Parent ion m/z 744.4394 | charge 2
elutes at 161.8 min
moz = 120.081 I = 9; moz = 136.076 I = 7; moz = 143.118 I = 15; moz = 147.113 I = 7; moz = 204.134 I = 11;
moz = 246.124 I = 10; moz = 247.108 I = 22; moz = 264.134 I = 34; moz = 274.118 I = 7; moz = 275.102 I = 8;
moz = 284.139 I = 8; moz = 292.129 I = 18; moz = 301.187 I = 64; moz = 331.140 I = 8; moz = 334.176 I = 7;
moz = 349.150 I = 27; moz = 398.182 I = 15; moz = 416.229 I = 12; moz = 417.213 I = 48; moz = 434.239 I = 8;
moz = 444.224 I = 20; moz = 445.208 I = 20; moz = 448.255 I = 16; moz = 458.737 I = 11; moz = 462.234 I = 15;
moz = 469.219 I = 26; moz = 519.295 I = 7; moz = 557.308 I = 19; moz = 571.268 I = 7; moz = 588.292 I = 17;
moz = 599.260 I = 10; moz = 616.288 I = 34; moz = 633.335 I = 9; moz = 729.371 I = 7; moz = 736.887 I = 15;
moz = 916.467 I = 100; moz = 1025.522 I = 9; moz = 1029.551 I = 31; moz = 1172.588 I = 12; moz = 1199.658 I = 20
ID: IISSLITGLSGLDAK (prob. 0.35); else EMARVVVTVISRK (prob. 0.10)
The evidence is split between these peptides.
Observed mass: 1486.864 Da
Identified fragments for the first candidate: {"y1": 147.11}

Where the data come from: Sample species: Homo sapiens. Digested with trypsin. Instrument = Q Exactive HF; fragmentation = HCD.